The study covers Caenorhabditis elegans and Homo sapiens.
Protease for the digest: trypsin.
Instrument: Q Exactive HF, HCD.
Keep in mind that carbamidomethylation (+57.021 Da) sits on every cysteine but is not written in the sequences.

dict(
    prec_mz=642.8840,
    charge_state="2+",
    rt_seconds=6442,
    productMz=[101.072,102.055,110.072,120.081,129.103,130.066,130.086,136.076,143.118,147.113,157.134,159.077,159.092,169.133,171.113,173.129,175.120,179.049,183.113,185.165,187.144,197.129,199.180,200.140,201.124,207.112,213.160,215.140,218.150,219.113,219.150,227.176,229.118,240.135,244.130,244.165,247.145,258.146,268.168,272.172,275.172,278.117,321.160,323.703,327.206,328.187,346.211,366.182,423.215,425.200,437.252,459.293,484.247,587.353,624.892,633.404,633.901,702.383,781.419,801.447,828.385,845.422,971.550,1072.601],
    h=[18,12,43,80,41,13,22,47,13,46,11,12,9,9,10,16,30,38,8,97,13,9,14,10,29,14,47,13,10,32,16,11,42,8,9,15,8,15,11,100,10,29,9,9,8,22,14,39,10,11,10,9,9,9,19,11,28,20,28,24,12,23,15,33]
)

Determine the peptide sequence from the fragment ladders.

The precursor at m/z 642.8840, charge 2+, has a neutral mass of 1283.753 Da.

y series (read from the C-terminus; start 19.018, water plus a proton):
y1 147.113: +128.095 = K
y2 275.172: +128.059 = Q
y3 346.211: +71.039 = A
y4 459.293: +113.082 = L/I
y5 587.353: +128.060 = Q
y6 702.383: +115.030 = D
y7 801.447: +99.064 = V
y9 971.550: +170.103 = a mass that would fit A + V, or G + L/I
y10 1072.601: +101.051 = T
Delta mass, final y ion to intact peptide (MH+): 212.16 = a mass that would fit L/I + V

So far the sequence reads (212.16 Da)T(170.103 Da)VDQLAQK, with masses in place of the unread parts. I and L are not distinguished.

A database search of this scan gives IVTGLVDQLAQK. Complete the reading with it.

IV accounts for the 212.16 gap (calc. 212.152).
GL accounts for the 170.103 gap (calc. 170.106).
Whole peptide: calculated 1283.745 Da, measured 1283.753.

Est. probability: 0.99
What each peak is:
ion	m/z
y1	147.113
y2	275.172
y3	346.211
y4	459.293
y5	587.353
y6	702.383
y7	801.447
y9	971.550
y10	1072.601
b2	213.160
y1-H2O	129.103
y1-NH3	130.086
y2-NH3	258.146
a2	185.165
int LVD	328.187
Q immonium	101.072